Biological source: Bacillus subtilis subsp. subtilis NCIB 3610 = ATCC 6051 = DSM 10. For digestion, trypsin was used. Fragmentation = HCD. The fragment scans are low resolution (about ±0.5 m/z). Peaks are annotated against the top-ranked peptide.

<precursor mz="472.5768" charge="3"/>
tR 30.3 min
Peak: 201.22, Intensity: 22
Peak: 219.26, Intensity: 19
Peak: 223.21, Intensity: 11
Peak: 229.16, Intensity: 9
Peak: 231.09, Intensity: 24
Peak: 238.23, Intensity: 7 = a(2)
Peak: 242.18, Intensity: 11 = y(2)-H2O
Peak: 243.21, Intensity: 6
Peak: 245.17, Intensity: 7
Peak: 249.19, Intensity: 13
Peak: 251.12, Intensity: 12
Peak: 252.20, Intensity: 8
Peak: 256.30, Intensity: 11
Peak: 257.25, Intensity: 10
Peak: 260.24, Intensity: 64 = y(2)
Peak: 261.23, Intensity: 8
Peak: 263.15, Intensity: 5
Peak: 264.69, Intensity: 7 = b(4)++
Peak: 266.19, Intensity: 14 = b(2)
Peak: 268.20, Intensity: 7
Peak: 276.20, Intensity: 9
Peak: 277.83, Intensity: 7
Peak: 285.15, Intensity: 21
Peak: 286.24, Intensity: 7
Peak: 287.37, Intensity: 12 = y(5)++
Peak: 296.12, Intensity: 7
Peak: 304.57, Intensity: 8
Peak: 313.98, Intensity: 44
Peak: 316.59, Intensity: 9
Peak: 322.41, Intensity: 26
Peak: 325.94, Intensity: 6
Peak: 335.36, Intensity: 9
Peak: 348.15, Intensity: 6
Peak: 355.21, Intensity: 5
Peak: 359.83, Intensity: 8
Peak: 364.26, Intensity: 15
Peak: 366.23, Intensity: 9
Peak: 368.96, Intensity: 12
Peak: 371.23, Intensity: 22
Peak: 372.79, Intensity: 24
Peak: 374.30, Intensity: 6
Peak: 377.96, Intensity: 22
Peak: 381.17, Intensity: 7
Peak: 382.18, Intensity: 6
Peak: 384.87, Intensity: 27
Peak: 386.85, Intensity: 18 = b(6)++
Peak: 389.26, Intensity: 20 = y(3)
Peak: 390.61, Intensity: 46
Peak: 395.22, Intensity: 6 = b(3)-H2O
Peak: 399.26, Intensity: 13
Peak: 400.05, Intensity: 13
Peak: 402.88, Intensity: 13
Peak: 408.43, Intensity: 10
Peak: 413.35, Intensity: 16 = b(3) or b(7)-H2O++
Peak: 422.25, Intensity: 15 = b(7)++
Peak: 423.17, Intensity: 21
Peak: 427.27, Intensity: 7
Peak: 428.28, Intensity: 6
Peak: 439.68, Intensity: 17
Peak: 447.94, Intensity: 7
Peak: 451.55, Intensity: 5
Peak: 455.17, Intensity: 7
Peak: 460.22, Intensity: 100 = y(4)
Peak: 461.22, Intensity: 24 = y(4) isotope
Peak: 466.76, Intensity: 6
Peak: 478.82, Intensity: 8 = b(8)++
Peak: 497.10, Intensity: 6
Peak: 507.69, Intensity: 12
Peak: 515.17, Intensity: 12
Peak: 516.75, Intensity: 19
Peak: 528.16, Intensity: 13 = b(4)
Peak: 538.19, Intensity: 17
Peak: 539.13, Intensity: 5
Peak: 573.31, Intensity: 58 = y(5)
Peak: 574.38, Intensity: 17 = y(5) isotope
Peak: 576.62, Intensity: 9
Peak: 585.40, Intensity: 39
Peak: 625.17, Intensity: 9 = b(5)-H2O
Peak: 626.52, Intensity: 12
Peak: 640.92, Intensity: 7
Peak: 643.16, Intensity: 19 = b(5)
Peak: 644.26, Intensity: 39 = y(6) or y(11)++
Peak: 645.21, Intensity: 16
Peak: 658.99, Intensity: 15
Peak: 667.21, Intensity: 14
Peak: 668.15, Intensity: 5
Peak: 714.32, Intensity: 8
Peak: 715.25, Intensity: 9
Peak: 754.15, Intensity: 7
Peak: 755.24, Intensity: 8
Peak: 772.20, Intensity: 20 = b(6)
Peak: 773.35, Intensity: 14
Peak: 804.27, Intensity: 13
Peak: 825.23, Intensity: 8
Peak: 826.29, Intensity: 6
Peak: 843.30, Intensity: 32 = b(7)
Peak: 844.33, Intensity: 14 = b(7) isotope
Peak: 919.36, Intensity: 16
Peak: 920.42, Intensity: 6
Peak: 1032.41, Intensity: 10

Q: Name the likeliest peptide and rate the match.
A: KHFDDEALAELK (confident)

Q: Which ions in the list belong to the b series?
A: b2, b4, b5, b6, b7 and b8.

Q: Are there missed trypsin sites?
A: 1 altogether: after K1.

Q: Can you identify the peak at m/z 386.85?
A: Peak at m/z 386.85, assigned b(6)++: the first 6 residues (KHFDDE), charge 2+.